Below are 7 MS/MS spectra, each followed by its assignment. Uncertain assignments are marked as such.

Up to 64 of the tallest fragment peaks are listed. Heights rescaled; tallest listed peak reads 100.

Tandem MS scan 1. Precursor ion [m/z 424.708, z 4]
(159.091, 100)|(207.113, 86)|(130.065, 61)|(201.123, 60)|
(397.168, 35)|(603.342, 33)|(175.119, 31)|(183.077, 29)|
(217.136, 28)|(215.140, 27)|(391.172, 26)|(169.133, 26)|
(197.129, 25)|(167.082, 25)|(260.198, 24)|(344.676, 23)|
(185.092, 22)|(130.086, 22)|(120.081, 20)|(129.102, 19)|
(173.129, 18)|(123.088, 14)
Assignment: not identified

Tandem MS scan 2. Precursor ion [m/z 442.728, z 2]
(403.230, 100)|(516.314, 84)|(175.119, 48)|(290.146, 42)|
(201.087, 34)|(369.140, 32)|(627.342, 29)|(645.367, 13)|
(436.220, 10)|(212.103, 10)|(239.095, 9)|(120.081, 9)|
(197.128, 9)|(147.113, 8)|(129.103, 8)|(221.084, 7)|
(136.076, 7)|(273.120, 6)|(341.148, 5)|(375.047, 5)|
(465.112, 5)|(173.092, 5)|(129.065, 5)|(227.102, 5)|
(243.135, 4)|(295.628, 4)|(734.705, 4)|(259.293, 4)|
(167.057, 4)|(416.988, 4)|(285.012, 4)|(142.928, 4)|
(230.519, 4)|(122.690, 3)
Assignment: (pyro)-QGAELLDR [0.95]
Elemental formula: C37H61N11O14
Theoretical neutral mass: 883.4399 Da
Backbone bonds with an ion: 4 of 7
Stretches of unproven order: Q1-E4
Peak identities: y3+ (403.23), y4+ (516.31), y1+ (175.12), y2+ (290.15), int AE (201.09), b4+ (369.14), y5-H2O+ (627.34), a3+ (212.10), y2-NH3+ (273.12), a4+ (341.15), int AE-CO (173.09), int GA (129.07), int EL (243.14)

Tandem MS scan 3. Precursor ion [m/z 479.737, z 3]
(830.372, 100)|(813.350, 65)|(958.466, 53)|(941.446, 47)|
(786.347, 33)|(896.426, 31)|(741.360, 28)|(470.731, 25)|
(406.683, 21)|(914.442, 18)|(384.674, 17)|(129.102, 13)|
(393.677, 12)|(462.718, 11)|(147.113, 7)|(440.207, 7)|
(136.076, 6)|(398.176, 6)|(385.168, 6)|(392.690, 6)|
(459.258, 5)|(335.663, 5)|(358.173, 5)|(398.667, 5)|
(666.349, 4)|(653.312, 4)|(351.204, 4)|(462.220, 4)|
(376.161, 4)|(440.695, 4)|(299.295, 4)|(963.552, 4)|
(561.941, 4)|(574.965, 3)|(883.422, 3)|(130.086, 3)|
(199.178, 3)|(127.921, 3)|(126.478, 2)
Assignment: no confident match

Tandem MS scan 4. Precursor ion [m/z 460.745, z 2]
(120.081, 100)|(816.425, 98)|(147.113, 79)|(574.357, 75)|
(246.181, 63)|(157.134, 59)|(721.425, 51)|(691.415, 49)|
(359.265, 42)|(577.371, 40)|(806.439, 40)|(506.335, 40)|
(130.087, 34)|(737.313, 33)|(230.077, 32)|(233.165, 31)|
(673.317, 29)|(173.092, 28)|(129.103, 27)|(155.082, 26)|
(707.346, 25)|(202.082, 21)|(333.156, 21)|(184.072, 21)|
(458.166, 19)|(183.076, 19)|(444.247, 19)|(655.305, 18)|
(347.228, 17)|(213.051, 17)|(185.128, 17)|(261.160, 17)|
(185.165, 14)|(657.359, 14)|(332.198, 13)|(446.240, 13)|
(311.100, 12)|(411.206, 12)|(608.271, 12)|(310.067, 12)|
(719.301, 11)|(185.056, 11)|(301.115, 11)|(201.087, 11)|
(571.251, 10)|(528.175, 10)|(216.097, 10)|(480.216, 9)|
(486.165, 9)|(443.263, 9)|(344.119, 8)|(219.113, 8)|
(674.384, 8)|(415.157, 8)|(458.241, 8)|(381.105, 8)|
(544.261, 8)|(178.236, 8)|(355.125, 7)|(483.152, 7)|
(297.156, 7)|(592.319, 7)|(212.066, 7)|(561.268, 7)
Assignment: not identified

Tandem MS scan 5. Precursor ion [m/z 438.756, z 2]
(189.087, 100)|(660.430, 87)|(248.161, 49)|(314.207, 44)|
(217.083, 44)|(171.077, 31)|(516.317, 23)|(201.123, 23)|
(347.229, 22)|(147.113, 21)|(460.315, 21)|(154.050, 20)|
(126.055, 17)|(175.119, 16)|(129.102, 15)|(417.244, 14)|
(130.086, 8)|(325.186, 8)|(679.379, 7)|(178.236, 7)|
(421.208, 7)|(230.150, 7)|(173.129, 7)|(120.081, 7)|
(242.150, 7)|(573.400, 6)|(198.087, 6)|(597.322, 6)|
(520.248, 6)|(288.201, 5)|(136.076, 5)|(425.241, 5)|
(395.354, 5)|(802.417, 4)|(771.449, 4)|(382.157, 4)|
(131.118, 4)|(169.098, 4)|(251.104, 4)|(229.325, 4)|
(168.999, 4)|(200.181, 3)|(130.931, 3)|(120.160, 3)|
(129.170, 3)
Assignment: SESLLVTK [0.95]
Elemental formula: C38H69N9O14
Theoretical neutral mass: 875.4964 Da
Backbone bonds with an ion: 6 of 7
Protein: Uncharacterized protein LOC113497488 isoform X1 (LOC113497488, A0A7E5VWZ2)
Protein positions: 659-666
Protein's organism: Trichoplusia ni
Stretches of unproven order: S1-E2
Peak identities: a2+ (189.09), y6+ (660.43), y2+ (248.16), int SLL (314.21), b2+ (217.08), int SL (201.12), y3+ (347.23), y1+ (147.11), y4+ (460.32), y1-H2O+ (129.10), y1-NH3+ (130.09), y2-H2O+ (230.15), int SL-CO (173.13), y5+ (573.40)

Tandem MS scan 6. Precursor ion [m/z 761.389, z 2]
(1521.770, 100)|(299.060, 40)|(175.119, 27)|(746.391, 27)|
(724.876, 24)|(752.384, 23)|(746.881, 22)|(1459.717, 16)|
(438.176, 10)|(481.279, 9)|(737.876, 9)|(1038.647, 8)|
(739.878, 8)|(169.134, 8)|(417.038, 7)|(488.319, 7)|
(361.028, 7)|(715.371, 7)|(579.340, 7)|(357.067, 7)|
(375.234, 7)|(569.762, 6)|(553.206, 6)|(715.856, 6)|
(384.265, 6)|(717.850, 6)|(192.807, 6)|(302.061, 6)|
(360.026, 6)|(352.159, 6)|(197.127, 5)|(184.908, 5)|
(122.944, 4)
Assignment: not identified

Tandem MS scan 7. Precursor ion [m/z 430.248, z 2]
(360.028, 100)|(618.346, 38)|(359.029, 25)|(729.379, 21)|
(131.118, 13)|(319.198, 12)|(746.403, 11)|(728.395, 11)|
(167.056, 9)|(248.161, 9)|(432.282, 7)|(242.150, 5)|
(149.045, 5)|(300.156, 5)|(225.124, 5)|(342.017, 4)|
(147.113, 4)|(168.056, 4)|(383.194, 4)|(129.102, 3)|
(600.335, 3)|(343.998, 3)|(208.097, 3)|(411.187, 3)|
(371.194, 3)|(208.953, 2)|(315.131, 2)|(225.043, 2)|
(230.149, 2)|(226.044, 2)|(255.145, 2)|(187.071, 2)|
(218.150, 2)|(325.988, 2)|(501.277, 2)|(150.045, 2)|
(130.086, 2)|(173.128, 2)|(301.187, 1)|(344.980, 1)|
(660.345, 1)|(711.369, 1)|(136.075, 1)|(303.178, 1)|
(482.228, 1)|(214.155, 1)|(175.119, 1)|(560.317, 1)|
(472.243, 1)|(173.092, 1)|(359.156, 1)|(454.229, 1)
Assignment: LQGEIATK [0.95]
Elemental formula: C37H66N10O13
Theoretical neutral mass: 858.4811 Da
Backbone bonds with an ion: 6 of 7
Protein: Vacuolar protein sorting-associated protein 13 (LOC113507727, A0A7E5X254)
Protein positions: 233-240
Protein's organism: Trichoplusia ni
Stretches of unproven order: G3-E4
Peak identities: y6+ (618.35), y7-NH3+ (729.38), y3+ (319.20), y7+ (746.40), y7-H2O+ (728.40), y2+ (248.16), y4+ (432.28), b2+ (242.15), int GEI (300.16), b2-NH3+ (225.12), y1+ (147.11), y1-H2O+ (129.10), y6-H2O+ (600.34), b4-NH3+ (411.19), int GEIA (371.19), int QGE (315.13), y2-H2O+ (230.15), y1-NH3+ (130.09), y3-H2O+ (301.19), a2+ (214.16)

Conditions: The study's record names Spodoptera frugiperda and Trichoplusia ni. Digestion enzyme: trypsin. Fragment m/z values are singly charged equivalents where a charge could be assigned, and as recorded otherwise.